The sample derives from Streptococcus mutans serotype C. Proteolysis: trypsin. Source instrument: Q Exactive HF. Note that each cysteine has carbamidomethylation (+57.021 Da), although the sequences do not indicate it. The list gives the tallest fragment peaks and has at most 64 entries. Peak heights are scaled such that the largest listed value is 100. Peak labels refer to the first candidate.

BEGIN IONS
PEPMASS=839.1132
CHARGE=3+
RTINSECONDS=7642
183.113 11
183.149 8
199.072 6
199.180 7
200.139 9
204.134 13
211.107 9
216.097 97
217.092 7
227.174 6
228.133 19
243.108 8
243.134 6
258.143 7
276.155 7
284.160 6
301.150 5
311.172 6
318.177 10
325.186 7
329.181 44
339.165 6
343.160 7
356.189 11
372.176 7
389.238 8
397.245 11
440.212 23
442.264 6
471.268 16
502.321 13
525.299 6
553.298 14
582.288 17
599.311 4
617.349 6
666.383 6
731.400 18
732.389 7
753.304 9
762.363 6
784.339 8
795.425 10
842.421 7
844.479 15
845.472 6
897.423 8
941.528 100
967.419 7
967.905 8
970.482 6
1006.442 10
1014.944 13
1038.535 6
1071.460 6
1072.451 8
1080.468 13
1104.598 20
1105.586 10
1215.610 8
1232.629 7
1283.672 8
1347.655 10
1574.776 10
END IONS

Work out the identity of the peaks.
  276.155 y(2) +EK
  389.238 y(3) +L
  502.321 y(4) +L
  617.349 y(5) +D
  731.400 y(6) +N
  844.479 y(7) +L
  1104.598 y(9) +YP
  1232.629 y(10) +Q
  1347.655 y(11) +D
  216.097 b(2) +TN
  329.181 b(3) +L
  442.264 b(4) +I
  941.528 b(8)
  471.268 b(8) 2+
  1283.672 b(11) +NLD
  258.143 y(2)-H2O
  1215.610 y(10)-NH3
  199.072 b(2)-NH3
  311.172 b(3)-H2O
  553.298 b(5)-H2O
  795.425 b(7)-H2O
  1038.535 b(9)-NH3
  199.180 internal-LI-CO
  200.139 internal-NL-CO
  227.174 internal-LI
  228.133 internal-NL
  243.134 internal-IE
  325.186 internal-PLN
  343.160 internal-NLD
  372.176 internal-IEE
  440.212 internal-PLND
  666.383 internal-PLNDLL

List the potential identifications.
TNLIEELKNLDQYPLNDLLEK, 99%